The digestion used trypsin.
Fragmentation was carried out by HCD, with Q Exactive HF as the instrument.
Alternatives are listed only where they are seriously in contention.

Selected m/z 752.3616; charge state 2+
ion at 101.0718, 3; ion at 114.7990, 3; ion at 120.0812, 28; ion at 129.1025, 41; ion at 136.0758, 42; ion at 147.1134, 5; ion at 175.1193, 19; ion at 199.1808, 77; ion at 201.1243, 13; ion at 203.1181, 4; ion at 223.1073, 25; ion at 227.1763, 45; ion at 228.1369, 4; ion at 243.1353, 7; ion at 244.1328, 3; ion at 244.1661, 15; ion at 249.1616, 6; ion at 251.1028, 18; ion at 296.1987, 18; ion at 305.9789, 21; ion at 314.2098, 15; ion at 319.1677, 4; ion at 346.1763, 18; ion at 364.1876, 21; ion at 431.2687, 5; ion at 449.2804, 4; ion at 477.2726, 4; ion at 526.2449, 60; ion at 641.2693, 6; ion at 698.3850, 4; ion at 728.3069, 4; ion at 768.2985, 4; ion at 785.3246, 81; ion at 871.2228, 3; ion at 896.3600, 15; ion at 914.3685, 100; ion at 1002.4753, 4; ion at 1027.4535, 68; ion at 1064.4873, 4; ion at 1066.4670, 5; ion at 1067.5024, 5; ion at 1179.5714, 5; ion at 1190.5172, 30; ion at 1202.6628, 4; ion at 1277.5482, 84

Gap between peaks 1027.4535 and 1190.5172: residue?
The gap amounts to 163.0637; the matching residue is tyrosine (Y) at residue mass 163.0633.

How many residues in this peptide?
Peptide length = 13 residues.

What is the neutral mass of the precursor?
Neutral mass = 2 × (m/z − 1.00728) = 1502.709 Da.

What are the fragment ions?
- 175.1193: y1 +R
- 526.2449: y4 +GYM
- 641.2693: y5 +D
- 728.3069: y6 +S
- 785.3246: y7 +G
- 914.3685: y8 +E
- 1027.4535: y9 +L
- 1190.5172: y10 +Y
- 1277.5482: y11 +S
- 227.1763: b2 +IL
- 314.2098: b3 +S
- 477.2726: b4 +Y
- 768.2985: y7-17
- 896.3600: y8-18
- 296.1987: b3-18
- 199.1808: a2
- 449.2804: a4
- 201.1243: int(LS)
- 223.1073: int(SY-28)
- 243.1353: int(LE)
- 251.1028: int(SY)
- 346.1763: int(LSY-18)
- 364.1876: int(LSY)
- 136.0758: Imm-Y

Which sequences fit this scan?
ILSYLEGSDGYMR
Reliability: confident

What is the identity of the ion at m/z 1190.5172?
Ion: y10. m/z: 1190.5172. Corresponds to the last 10 residues (YLEGSDGYMR), charge 1+.

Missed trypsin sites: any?
Missed sites: 0.

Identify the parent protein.
S1 rna binding domain protein (CD630_10080, Q18AK5), residues 224 to 236.